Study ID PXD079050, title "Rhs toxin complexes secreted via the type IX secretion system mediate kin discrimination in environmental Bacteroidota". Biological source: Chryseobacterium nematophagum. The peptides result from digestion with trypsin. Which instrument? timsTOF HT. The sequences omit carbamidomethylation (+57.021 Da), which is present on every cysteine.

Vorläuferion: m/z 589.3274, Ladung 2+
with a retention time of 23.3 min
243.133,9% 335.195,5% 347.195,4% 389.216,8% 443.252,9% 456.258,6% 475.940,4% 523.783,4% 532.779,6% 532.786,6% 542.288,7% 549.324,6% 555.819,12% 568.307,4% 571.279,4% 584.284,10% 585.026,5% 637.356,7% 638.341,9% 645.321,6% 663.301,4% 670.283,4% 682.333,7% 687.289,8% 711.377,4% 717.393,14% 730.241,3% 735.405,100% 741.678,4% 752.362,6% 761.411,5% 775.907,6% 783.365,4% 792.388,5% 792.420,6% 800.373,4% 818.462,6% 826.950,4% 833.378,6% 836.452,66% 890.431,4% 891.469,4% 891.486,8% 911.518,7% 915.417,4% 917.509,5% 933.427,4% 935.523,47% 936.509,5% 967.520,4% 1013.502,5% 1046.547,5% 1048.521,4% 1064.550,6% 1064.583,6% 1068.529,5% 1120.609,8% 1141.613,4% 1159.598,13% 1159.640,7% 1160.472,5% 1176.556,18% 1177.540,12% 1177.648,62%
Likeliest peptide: LEVTPYKAEK (99%)
Mods: none
Monoisotopic mass: 1176.6390 Da
Precursor error: +1.0 ppm
Matched intensity: 53%
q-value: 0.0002
Residues the ladder does not order: P5-K7, A8-K10
Labelled peaks: 243.133 b2; 347.195 y3; 389.216 int PYK; 443.252 b4; 523.783 y9-H2O²⁺; 532.786 y9²⁺; 717.393 y6-H2O; 735.405 y6; 836.452 y7; 917.509 y8-H2O; 935.523 y8; 1046.547 y9-H2O; 1064.550 y9; 1177.648 parent